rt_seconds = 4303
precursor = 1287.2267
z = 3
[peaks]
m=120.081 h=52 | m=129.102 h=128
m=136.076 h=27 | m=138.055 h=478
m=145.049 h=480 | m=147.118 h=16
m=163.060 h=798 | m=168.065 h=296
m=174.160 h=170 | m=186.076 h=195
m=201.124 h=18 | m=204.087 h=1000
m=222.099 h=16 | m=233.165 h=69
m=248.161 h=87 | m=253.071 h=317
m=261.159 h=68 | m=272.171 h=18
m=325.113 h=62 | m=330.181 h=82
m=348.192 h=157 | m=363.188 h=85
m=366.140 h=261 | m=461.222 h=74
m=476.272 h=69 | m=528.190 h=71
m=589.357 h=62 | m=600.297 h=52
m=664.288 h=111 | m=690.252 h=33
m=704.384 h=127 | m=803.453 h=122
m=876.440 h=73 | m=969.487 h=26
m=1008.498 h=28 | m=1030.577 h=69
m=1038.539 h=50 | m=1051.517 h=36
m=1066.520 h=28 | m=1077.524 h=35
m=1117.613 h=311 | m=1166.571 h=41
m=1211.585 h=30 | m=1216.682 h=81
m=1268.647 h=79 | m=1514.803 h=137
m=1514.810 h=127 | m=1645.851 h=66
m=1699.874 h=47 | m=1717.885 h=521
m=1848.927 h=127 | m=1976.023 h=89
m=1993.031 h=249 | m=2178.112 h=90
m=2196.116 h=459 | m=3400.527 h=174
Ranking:
1. FISMPSN[Glycan:HexNAc2Hex9]VSNIVDLLDTK as its M+2 isotope 90%
Mods: an N-glycan of composition HexNAc2Hex9 on N7
Molecular formula: C158H261N23O84S
Calculated mass: 3856.6579 Da
Intensity explained: 57%
Bonds covered: 12 of 17
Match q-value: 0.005
Precursor neutral mass: 3858.658 Da (M+2 peak)
Order taken from the database: F1-I2, P5-N7, N10-I11, T17-K18
Peaks accounted for: 248.161 = y2, 363.188 = y3, 476.272 = y4, 589.357 = y5, 704.384 = y6, 803.453 = y7, 1030.577 = y9, 1117.613 = y10, 1216.682 = y11, 1514.803 = y14, 1645.851 = y15, 261.159 = b2, 348.192 = b3, 129.102 = y1-18, 330.181 = b3-18, 461.222 = b4-18, 233.165 = a2, 138.055 = HexNAc fragment oxonium, 168.065 = HexNAc-2H2O oxonium, 186.076 = HexNAc-H2O oxonium, 204.087 = HexNAc oxonium, 366.140 = HexHexNAc oxonium, 528.190 = Hex2HexNAc oxonium, 1993.031 = Y0, 2196.116 = Y1, 201.124 = IS internal, 120.081 = imm. F

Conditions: enzyme=trypsin.